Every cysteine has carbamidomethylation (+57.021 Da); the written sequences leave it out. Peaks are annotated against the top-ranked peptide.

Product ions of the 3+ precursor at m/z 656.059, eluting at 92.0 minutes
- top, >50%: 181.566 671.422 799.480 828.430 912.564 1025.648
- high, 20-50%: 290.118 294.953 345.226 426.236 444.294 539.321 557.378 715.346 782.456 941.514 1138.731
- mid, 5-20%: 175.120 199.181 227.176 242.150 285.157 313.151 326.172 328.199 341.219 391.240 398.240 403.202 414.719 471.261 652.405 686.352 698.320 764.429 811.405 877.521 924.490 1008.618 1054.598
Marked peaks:
| m/z | ion |
|---|---|
| 175.120 | y1 |
| 345.226 | y2 |
| 444.294 | y3 |
| 557.378 | y4 |
| 671.422 | y5 |
| 799.480 | y6 |
| 912.564 | y7 |
| 1025.648 | y8 |
| 1138.731 | y9 |
| 290.118 | b3 |
| 403.202 | b4 |
| 715.346 | b7 |
| 828.430 | b8 |
| 941.514 | b9 |
| 1054.598 | b10 |
| 328.199 | y2-NH3 |
| 782.456 | y6-NH3 |
| 1008.618 | y8-NH3 |
| 698.320 | b7-NH3 |
| 764.429 | b8-CH4SO |
| 811.405 | b8-NH3 |
| 877.521 | b9-CH4SO |
| 924.490 | b9-NH3 |
| 199.181 | int II-CO |
| 227.176 | int II |
| 242.150 | int LQ |
| 313.151 | int PTN |
| 341.219 | int NII |
| 426.236 | int LPTN |
| 539.321 | int PTNII |
| 652.405 | int PTNIIL |
Call: AAM(ox)LPTNIILLQNLVK(ac)R
Conf.: secure, 99%
Next best: none in contention
Modified residues: oxidation on M3 and acetylation on K16; Formula: C88H156N24O24S; Calculated mass: 1965.1445 Da; Intensity explained: 84%; Protein: Protein SDA1 (SDA1, P53313); Position in protein: 7-23; Species: Saccharomyces cerevisiae; Precursor neutral mass: 1965.155 Da; Order taken from the database: A1-M3, P5-N7

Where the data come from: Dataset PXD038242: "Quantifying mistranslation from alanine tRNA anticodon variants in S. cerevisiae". In terms of species, the sample is from Saccharomyces cerevisiae. The study measures how much alanine is wrongly incorporated into yeast proteins when cells express one of 57 alanine tRNAs with altered anticodons. Each strain carries a single-copy plasmid with one tRNA variant under doxycycline induction, and the proteome is analysed by LC-MS/MS to detect substitutions of the codon-specified amino acid by alanine. Recorded for this sample: material: cells; medium: medium lacking leucine and uracil. Proteins were subjected to digestion with trypsin. Which instrument and fragmentation? Orbitrap Eclipse and HCD.